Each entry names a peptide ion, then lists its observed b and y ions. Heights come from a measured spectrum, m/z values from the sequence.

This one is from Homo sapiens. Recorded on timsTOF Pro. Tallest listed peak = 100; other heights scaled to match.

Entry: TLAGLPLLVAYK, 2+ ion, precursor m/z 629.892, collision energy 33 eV
480.282 (27) (y4)
593.366 (36) (y5)
803.503 (83) (y7)
916.587 (48) (y8)
973.608 (100) (y9)
1044.645 (51) (y10)

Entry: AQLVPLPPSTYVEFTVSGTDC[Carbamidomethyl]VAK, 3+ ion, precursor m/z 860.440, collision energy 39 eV
412.255 (62) (b4)
592.276 (7) (y5)
622.392 (20) (b6)
750.345 (79) (y7)
837.377 (75) (y8)
936.445 (70) (y9)
979.464 (57) (y18 2+)
1037.493 (45) (y10)
1084.533 (100) (y20 2+)
1167.641 (26) (b11)
1190.609 (71) (y22 2+)
1643.868 (34) (b15)

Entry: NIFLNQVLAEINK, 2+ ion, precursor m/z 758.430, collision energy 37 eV
228.134 (59) (b2)
261.156 (46) (y2)
374.240 (43) (y3)
375.203 (72) (b3)
488.287 (25) (b4)
503.282 (51) (y4)
574.320 (41) (y5)
602.330 (50) (b5)
687.404 (100) (y6)
730.388 (56) (b6)
786.472 (50) (y7)
829.457 (24) (b7)
914.531 (27) (y8)
1013.578 (42) (b9)
1028.573 (45) (y9)
1141.658 (27) (y10)
1288.726 (40) (y11)

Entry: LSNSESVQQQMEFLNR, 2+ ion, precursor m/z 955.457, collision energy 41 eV
531.241 (100) (b5)
549.314 (60) (y4)
618.273 (53) (b6)
678.357 (61) (y5)
717.341 (41) (b7)
809.397 (77) (y6)
937.456 (60) (y7)
973.458 (63) (b9)
1065.515 (67) (y8)
1193.573 (60) (y9)
1379.674 (55) (y11)

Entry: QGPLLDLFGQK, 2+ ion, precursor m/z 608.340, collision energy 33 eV
332.193 (56) (y3)
479.261 (70) (y4)
592.345 (32) (y5)
624.335 (81) (b6)
707.372 (100) (y6)
820.456 (75) (y7)
933.540 (13) (y8)
1087.615 (28) (y10)

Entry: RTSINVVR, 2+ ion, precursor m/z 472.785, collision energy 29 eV
345.188 (55) (b3)
458.272 (60) (b4)
487.299 (39) (y4)
572.315 (53) (b5)
600.383 (31) (y5)
671.383 (100) (b6)
687.415 (54) (y6)
770.452 (42) (b7)
788.462 (66) (y7)

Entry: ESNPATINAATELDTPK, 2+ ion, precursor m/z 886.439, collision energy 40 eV
244.166 (93) (y2)
428.178 (99) (b4)
499.215 (100) (b5)
600.262 (77) (b6)
702.367 (83) (y6)
803.415 (59) (y7)
827.389 (93) (b8)
874.452 (72) (y8)
898.427 (83) (b9)
1059.532 (68) (y10)
1070.511 (66) (b11)
1172.616 (80) (y11)
1273.663 (37) (y12)
1441.753 (57) (y14)

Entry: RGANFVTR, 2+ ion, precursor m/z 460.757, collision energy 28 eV
375.235 (65) (y3)
399.210 (35) (b4)
522.303 (100) (y4)
546.278 (62) (b5)
636.346 (31) (y5)
645.347 (88) (b6)
707.383 (59) (y6)
746.394 (33) (b7)
764.405 (16) (y7)

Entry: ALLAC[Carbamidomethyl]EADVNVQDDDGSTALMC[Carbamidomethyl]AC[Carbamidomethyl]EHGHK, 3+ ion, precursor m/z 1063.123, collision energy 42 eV
837.345 (74) (y15 2+)
844.387 (22) (b8)
943.455 (72) (b9)
998.393 (94) (y8)
1122.957 (52) (y20 2+)
1129.434 (74) (y9)
1172.491 (74) (y21 2+)
1445.578 (100) (y26 2+)

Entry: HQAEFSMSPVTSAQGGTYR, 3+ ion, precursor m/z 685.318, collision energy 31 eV
338.182 (47) (y2)
466.204 (94) (b4)
496.251 (45) (y4)
553.273 (55) (y5)
568.788 (75) (y11 2+)
608.277 (49) (b11 2+)
612.304 (85) (y12 2+)
613.273 (56) (b5)
681.331 (58) (y6)
700.305 (37) (b6)
751.341 (54) (b14 2+)
752.369 (55) (y7)
779.851 (59) (b15 2+)
831.345 (45) (b7)
839.401 (94) (y8)
918.377 (55) (b8)
940.418 (57) (b18 2+)
940.448 (100) (y9)
1039.517 (11) (y10)
1114.499 (37) (b10)
1136.569 (48) (y11)

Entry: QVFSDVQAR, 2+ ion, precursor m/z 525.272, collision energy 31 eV
228.134 (100) (b2)
374.215 (49) (y3)
473.283 (52) (y4)
588.310 (78) (y5)
675.342 (49) (y6)
676.330 (47) (b6)
822.410 (61) (y7)
921.479 (30) (y8)

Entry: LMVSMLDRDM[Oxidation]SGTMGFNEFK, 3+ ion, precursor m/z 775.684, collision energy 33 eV
245.132 (32) (b2)
344.200 (39) (b3)
371.182 (30) (y6 2+)
431.232 (41) (b4)
537.267 (43) (y4)
604.777 (37) (b10 2+)
675.357 (20) (b6)
684.335 (35) (y5)
741.357 (18) (y6)
768.334 (39) (y13 2+)
825.848 (44) (y14 2+)
872.397 (18) (y7)
882.390 (51) (y15 2+)
947.910 (48) (y16 2+)
973.445 (50) (y8)
991.426 (100) (y17 2+)
1030.466 (31) (y9)
1040.960 (36) (y18 2+)
1106.481 (26) (y19 2+)
1295.579 (37) (b11)

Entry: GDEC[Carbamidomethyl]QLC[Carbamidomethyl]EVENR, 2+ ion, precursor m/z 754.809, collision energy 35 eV
289.162 (41) (y2)
418.204 (59) (y3)
462.129 (37) (b4)
517.273 (62) (y4)
590.188 (33) (b5)
646.315 (45) (y5)
703.272 (28) (b6)
806.346 (45) (y6)
919.430 (100) (y7)
1047.489 (67) (y8)

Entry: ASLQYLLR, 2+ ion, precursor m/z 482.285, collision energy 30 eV
288.203 (92) (y2)
401.287 (57) (y3)
564.350 (100) (y4)
676.366 (60) (b6)
692.409 (74) (y5)
789.451 (72) (b7)
805.493 (84) (y6)
892.525 (69) (y7)